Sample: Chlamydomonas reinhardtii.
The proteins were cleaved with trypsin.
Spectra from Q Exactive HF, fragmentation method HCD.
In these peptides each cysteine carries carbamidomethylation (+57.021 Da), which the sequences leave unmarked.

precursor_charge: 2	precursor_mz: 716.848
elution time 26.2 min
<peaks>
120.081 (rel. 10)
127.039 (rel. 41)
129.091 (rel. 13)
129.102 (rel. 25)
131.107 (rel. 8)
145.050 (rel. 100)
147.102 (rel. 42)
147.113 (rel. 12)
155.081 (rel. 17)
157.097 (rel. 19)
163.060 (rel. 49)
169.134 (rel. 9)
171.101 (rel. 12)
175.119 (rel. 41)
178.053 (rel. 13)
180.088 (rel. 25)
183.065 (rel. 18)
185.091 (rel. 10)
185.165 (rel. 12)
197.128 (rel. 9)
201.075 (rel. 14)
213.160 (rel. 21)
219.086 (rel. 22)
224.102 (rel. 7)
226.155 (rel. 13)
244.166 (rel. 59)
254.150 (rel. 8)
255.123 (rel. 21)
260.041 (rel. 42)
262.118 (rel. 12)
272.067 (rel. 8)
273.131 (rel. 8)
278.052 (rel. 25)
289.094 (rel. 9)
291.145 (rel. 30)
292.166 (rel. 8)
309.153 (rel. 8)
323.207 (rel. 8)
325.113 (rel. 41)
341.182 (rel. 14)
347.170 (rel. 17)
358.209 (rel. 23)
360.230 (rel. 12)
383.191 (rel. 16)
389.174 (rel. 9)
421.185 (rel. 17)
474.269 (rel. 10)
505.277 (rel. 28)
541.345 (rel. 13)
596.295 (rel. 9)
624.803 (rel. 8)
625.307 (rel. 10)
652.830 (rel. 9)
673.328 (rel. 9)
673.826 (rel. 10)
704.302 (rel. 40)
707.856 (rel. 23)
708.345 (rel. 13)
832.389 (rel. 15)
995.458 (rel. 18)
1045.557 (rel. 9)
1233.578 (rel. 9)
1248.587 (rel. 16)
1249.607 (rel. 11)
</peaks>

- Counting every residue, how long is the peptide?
  13 residues in total.

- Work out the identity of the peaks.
  y1 +R (175.119); y3 +MD (421.185); y6 +PAD (704.302); y7 +K (832.389); y8 +Y (995.458); y10++ +PV (596.295); y11 +G (1248.587); y11++ (624.803); y12++ +P (673.328); b2 +SP (185.091); b3-H2O (224.102); a2 (157.097); y11++ isotope (625.307); y12++ isotope (673.826)

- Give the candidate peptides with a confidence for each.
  {"SPGPVYKPADMDR": 0.99}

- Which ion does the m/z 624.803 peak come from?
  At m/z 624.803 the ion is y11++, which denotes the last 11 residues (GPVYKPADMDR), charge 2+.